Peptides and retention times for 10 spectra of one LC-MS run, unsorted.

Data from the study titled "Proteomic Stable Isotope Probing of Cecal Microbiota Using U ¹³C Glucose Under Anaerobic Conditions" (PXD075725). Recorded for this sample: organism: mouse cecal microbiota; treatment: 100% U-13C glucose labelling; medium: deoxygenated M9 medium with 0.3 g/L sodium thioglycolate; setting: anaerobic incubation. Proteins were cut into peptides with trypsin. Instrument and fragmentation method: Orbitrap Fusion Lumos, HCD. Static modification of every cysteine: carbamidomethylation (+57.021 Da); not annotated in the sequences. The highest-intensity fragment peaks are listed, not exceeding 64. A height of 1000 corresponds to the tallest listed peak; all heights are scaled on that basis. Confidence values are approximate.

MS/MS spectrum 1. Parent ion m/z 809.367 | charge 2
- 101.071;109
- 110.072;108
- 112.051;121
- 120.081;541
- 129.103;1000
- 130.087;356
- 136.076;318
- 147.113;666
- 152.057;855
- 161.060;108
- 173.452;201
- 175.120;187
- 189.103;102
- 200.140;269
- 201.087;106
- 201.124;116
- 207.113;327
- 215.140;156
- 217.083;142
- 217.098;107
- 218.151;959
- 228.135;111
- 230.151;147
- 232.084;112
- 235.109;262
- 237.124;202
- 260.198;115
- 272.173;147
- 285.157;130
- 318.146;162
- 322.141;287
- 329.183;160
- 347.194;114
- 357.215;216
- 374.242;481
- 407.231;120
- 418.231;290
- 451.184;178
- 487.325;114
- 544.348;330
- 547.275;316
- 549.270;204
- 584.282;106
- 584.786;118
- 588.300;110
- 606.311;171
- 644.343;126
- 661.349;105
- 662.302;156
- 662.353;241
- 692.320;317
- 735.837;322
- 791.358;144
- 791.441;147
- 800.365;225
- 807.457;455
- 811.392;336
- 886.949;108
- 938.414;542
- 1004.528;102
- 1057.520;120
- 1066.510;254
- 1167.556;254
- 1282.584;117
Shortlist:
1) FSTDTKEFDEAEAK: 0.99
Annotation: 147.113 -> y1 | 218.151 -> y2 | 347.194 -> y3 | 418.231 -> y4 | 547.275 -> y5 | 662.302 -> y6 | 938.414 -> y8 | 1066.510 -> y9 | 1167.556 -> y10 | 584.282 -> y10^2 | 1282.584 -> y11 | 692.320 -> y12^2 | 735.837 -> y13^2 | 235.109 -> b2 | 451.184 -> b4 | 129.103 -> y1-18 | 130.087 -> y1-17 | 200.140 -> y2-18 | 201.124 -> y2-17 | 329.183 -> y3-18 | 217.098 -> b2-18 | 318.146 -> b3-18 | 791.358 -> b7-18 | 207.113 -> a2 | 800.365 -> prec-18^2 | 201.087 -> int. EA | 217.083 -> int. TD | 230.151 -> int. TK | 120.081 -> immonium F | 584.786 -> y10^2 M+1
Elution time: 22.6 minutes

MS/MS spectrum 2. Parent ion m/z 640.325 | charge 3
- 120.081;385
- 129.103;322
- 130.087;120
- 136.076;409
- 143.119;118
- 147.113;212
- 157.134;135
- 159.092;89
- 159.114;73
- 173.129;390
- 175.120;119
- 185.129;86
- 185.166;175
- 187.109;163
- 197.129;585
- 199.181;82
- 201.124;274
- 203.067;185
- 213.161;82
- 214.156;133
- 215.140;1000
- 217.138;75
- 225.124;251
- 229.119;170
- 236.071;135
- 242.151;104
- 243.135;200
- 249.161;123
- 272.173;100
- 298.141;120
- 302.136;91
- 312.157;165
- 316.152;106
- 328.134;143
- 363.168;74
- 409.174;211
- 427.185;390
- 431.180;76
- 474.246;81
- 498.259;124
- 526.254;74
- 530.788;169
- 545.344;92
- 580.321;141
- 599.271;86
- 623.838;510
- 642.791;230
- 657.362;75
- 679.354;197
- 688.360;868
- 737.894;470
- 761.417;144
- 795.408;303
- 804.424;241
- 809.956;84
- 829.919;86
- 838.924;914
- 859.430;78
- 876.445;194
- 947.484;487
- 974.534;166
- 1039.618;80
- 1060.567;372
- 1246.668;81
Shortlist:
1) ELSDVESVIADTDRLEK: 0.99
Annotation: 147.113 -> y1 | 545.344 -> y4 | 761.417 -> y6 | 876.445 -> y7 | 947.484 -> y8 | 474.246 -> y8^2 | 1060.567 -> y9 | 530.788 -> y9^2 | 580.321 -> y10^2 | 1246.668 -> y11 | 623.838 -> y11^2 | 688.360 -> y12^2 | 737.894 -> y13^2 | 795.408 -> y14^2 | 838.924 -> y15^2 | 243.135 -> b2 | 129.103 -> y1-18 | 130.087 -> y1-17 | 679.354 -> y12-18^2 | 829.919 -> y15-18^2 | 225.124 -> b2-18 | 312.157 -> b3-18 | 427.185 -> b4-18 | 526.254 -> b5-18 | 215.140 -> a2 | 157.134 -> int. IA-28 | 159.114 -> int. SV-28 | 173.129 -> int. LS-28 | 185.129 -> int. IA | 185.166 -> int. VI-28 | 187.109 -> int. SV | 201.124 -> int. LS | 203.067 -> int. SD | 213.161 -> int. VI | 229.119 -> int. VE | 298.141 -> int. LSD-18 | 302.136 -> int. SDV | 316.152 -> int. LSD | 431.180 -> int. SDVE
Elution time: 60.9 minutes

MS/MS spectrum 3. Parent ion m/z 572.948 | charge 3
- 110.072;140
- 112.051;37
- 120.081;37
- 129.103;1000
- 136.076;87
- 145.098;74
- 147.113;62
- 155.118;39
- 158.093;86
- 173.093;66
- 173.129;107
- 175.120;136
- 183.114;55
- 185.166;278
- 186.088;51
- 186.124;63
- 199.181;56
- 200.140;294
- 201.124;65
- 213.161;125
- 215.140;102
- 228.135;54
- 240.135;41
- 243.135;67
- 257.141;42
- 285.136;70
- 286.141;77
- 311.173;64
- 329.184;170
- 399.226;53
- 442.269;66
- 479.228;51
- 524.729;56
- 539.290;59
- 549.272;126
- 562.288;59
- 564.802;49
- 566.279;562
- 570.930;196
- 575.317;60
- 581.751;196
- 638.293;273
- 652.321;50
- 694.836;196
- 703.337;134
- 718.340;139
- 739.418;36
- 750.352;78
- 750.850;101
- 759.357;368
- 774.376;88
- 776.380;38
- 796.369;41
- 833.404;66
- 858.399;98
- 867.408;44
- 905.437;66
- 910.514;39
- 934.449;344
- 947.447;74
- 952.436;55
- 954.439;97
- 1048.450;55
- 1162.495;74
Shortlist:
1) AKEIINNCAHPMYR: 0.99
Annotation: 175.120 -> y1 | 566.279 -> y4 | 703.337 -> y5 | 774.376 -> y6 | 1048.450 -> y8 | 524.729 -> y8^2 | 1162.495 -> y9 | 581.751 -> y9^2 | 638.293 -> y10^2 | 694.836 -> y11^2 | 759.357 -> y12^2 | 549.272 -> y13^3 | 200.140 -> b2 | 329.184 -> b3 | 442.269 -> b4 | 158.093 -> y1-17 | 750.352 -> y12-18^2 | 750.850 -> y12-17^2 | 183.114 -> b2-17 | 311.173 -> b3-18 | 215.140 -> int. EI-28 | 228.135 -> int. IN | 243.135 -> int. EI | 110.072 -> immonium H | 136.076 -> immonium Y
Elution time: 13.0 minutes

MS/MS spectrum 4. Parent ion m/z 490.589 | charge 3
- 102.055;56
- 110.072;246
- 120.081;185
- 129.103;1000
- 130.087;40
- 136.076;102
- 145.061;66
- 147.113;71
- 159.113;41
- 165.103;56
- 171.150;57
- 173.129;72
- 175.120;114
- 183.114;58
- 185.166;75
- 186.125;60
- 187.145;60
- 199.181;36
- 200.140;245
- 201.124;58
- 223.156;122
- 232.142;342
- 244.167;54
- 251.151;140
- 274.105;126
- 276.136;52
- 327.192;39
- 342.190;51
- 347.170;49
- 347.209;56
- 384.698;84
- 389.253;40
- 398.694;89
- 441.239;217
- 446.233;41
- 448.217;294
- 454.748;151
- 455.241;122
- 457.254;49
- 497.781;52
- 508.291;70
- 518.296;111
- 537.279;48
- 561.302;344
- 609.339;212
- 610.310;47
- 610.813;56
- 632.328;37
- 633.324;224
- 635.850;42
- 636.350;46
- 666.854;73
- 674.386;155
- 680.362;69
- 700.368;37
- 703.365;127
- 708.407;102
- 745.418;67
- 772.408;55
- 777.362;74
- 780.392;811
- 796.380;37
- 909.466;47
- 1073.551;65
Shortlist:
1) HLGKECALITDGR: 0.99
Annotation: 175.120 -> y1 | 232.142 -> y2 | 347.170 -> y3 | 448.217 -> y4 | 561.302 -> y5 | 674.386 -> y6 | 745.418 -> y7 | 610.310 -> y11^2 | 666.854 -> y12^2 | 251.151 -> b2 | 796.380 -> b7 | 398.694 -> b7^2 | 909.466 -> b8 | 455.241 -> b8^2 | 446.233 -> b8-18^2 | 610.813 -> b11-18^2 | 223.156 -> a2 | 274.105 -> int. TDG | 102.055 -> immonium E | 110.072 -> immonium H
Elution time: 13.7 minutes

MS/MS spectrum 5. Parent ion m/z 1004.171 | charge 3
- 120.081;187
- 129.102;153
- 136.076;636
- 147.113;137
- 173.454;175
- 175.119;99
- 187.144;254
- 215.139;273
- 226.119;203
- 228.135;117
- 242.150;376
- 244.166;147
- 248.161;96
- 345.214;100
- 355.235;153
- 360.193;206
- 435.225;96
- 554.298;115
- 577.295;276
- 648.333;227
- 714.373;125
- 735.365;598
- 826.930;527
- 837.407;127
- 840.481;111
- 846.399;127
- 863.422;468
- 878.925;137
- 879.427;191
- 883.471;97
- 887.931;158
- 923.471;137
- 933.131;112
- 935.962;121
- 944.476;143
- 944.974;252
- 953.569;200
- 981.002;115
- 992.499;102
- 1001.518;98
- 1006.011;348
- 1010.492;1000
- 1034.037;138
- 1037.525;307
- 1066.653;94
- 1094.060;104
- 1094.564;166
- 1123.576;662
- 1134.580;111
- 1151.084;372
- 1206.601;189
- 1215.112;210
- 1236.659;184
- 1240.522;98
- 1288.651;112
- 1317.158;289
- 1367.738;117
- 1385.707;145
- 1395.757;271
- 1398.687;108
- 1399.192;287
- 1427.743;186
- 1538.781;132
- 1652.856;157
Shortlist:
1) LTYGFQNLNNGHIGSSAIIFQSAGSNATK: 0.99
Annotation: 147.113 -> y1 | 248.161 -> y2 | 577.295 -> y6 | 648.333 -> y7 | 735.365 -> y8 | 863.422 -> y9 | 1010.492 -> y10 | 1123.576 -> y11 | 1236.659 -> y12 | 1538.781 -> y16 | 923.471 -> y19^2 | 1037.525 -> y21^2 | 1094.060 -> y22^2 | 1151.084 -> y23^2 | 1215.112 -> y24^2 | 1288.651 -> y25^2 | 1317.158 -> y26^2 | 1398.687 -> y27^2 | 215.139 -> b2 | 435.225 -> b4 | 887.931 -> b17^2 | 944.476 -> b18^2 | 129.102 -> y1-18 | 846.399 -> y9-17 | 1206.601 -> y24-17^2 | 360.193 -> b3-18 | 878.925 -> b17-18^2 | 935.962 -> b18-17^2 | 187.144 -> a2 | 228.135 -> int. NL | 120.081 -> immonium F | 136.076 -> immonium Y | 879.427 -> b17-18^2 M+1 | 944.974 -> b18^2 M+1 | 1094.564 -> y22^2 M+1 | 1399.192 -> y27^2 M+1
Elution time: 62.8 minutes

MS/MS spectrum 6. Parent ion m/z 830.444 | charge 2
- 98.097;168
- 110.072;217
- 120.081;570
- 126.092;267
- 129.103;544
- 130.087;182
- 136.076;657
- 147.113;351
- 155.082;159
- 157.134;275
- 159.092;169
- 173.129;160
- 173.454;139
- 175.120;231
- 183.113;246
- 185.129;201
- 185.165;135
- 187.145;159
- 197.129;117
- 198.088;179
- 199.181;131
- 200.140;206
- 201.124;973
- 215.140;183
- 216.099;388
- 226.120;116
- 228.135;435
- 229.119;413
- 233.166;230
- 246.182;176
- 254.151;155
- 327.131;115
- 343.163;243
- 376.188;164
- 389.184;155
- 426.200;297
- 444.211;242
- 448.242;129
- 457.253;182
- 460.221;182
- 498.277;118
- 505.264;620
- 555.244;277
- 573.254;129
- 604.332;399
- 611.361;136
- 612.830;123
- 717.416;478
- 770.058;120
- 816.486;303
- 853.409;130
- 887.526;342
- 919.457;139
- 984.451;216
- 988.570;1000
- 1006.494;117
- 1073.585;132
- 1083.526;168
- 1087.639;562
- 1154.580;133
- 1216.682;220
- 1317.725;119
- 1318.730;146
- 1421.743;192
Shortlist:
1) DLNTEVTAVLVGSDVK: 0.99
Annotation: 147.113 -> y1 | 246.182 -> y2 | 448.242 -> y4 | 505.264 -> y5 | 604.332 -> y6 | 717.416 -> y7 | 816.486 -> y8 | 887.526 -> y9 | 988.570 -> y10 | 1087.639 -> y11 | 1216.682 -> y12 | 1317.725 -> y13 | 229.119 -> b2 | 343.163 -> b3 | 444.211 -> b4 | 573.254 -> b5 | 129.103 -> y1-18 | 130.087 -> y1-17 | 426.200 -> b4-18 | 555.244 -> b5-18 | 201.124 -> a2 | 198.088 -> int. NT-18 | 200.140 -> int. LN-28 | 216.099 -> int. NT | 228.135 -> int. LN | 1318.730 -> y13 M+1
Elution time: 73.1 minutes

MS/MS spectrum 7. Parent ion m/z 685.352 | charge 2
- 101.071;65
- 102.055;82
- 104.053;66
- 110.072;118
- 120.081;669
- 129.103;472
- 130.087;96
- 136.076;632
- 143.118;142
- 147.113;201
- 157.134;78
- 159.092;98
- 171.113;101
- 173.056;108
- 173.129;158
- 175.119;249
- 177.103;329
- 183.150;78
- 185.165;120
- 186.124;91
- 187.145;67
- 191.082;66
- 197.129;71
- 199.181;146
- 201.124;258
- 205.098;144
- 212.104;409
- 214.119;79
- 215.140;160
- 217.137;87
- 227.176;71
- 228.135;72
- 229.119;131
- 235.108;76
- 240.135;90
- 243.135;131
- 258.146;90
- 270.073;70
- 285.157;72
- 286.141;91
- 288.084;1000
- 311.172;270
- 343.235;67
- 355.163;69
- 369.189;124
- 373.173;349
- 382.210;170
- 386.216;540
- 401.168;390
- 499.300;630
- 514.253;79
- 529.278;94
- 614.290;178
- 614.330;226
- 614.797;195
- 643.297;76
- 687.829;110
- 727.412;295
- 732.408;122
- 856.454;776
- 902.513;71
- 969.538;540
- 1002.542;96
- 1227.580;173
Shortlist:
1) DGDIIEIDIPNR: 0.99
Annotation: 175.119 -> y1 | 386.216 -> y3 | 499.300 -> y4 | 614.330 -> y5 | 727.412 -> y6 | 856.454 -> y7 | 969.538 -> y8 | 173.056 -> b2 | 288.084 -> b3 | 401.168 -> b4 | 514.253 -> b5 | 643.297 -> b6 | 369.189 -> y3-17 | 270.073 -> b3-18 | 373.173 -> a4 | 286.141 -> int. GDI | 102.055 -> immonium E
Elution time: 56.5 minutes

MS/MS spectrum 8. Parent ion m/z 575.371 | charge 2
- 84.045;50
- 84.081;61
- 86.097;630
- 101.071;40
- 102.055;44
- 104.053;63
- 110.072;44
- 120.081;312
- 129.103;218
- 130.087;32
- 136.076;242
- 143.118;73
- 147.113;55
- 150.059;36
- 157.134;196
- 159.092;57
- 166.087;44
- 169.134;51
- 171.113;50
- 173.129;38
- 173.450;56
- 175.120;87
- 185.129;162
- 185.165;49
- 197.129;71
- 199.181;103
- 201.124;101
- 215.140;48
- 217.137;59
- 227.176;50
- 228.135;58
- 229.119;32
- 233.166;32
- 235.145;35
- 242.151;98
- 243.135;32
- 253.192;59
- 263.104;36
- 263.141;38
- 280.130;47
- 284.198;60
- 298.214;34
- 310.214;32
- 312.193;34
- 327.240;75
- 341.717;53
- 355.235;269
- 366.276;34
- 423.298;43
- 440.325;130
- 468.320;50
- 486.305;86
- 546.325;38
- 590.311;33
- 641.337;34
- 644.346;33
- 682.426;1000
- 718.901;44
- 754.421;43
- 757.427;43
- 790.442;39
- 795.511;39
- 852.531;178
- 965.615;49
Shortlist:
1) ALLGLPVPTIR: 0.99
Annotation: 175.120 -> y1 | 486.305 -> y4 | 682.426 -> y6 | 341.717 -> y6^2 | 795.511 -> y7 | 852.531 -> y8 | 965.615 -> y9 | 185.129 -> b2 | 298.214 -> b3 | 355.235 -> b4 | 468.320 -> b5 | 157.134 -> a2 | 327.240 -> a4 | 440.325 -> a5 | 143.118 -> int. LG-28 | 169.134 -> int. PV-28 | 171.113 -> int. LG | 197.129 -> int. PV | 199.181 -> int. LL-28 | 215.140 -> int. TI | 227.176 -> int. LL | 284.198 -> int. LLG | 310.214 -> int. LPV | 312.193 -> int. PTI | 86.097 -> immonium L/I
Elution time: 69.4 minutes

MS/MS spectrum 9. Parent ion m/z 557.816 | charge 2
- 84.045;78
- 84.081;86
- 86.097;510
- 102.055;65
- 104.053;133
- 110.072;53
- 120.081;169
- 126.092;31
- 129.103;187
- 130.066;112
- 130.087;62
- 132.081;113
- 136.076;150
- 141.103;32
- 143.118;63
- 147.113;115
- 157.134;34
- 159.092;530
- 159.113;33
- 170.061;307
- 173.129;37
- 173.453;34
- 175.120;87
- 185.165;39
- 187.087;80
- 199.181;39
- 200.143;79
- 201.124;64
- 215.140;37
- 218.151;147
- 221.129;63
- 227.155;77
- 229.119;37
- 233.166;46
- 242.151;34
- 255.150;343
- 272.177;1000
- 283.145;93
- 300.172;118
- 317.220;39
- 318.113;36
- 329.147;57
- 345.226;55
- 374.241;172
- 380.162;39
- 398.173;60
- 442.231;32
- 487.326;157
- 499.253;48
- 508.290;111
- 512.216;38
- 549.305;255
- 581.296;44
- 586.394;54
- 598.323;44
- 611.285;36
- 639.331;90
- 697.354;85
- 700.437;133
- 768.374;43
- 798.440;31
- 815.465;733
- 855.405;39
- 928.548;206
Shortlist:
1) WIDNVLGVAK: 0.99
Annotation: 147.113 -> y1 | 218.151 -> y2 | 317.220 -> y3 | 374.241 -> y4 | 487.326 -> y5 | 586.394 -> y6 | 700.437 -> y7 | 815.465 -> y8 | 928.548 -> y9 | 300.172 -> b2 | 129.103 -> y1-18 | 130.087 -> y1-17 | 201.124 -> y2-17 | 798.440 -> y8-17 | 512.216 -> b4-17 | 611.285 -> b5-17 | 272.177 -> a2 | 549.305 -> prec-17^2 | 229.119 -> int. ID | 329.147 -> int. DNV | 442.231 -> int. IDNV | 84.081 -> immonium K-17 | 86.097 -> immonium L/I | 159.092 -> immonium W
Elution time: 51.3 minutes

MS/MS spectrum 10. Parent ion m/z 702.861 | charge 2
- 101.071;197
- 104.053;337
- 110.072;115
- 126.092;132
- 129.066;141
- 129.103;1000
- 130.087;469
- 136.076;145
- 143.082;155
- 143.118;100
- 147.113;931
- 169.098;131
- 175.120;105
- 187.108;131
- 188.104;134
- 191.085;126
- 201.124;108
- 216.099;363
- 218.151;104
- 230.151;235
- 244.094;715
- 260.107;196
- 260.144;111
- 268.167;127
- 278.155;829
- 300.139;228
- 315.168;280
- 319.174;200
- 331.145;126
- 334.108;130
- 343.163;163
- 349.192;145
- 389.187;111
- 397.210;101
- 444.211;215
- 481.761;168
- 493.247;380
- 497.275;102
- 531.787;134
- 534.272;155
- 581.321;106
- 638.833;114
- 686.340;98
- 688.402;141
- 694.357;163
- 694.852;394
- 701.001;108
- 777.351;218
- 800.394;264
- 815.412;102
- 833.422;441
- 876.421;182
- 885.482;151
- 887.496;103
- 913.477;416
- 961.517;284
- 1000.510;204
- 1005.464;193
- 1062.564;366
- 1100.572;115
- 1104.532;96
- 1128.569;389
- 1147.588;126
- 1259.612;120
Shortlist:
1) GADVTKEGINAAMK: 0.99
Annotation: 147.113 -> y1 | 278.155 -> y2 | 349.192 -> y3 | 534.272 -> y5 | 833.422 -> y8 | 961.517 -> y9 | 1062.564 -> y10 | 531.787 -> y10^2 | 581.321 -> y11^2 | 638.833 -> y12^2 | 129.066 -> b2 | 244.094 -> b3 | 343.163 -> b4 | 444.211 -> b5 | 129.103 -> y1-18 | 130.087 -> y1-17 | 260.144 -> y2-18 | 815.412 -> y8-18 | 101.071 -> a2 | 216.099 -> a3 | 315.168 -> a4 | 694.357 -> prec-17^2 | 143.082 -> int. AA | 201.124 -> int. VT | 230.151 -> int. TK | 104.053 -> immonium M
Elution time: 18.1 minutes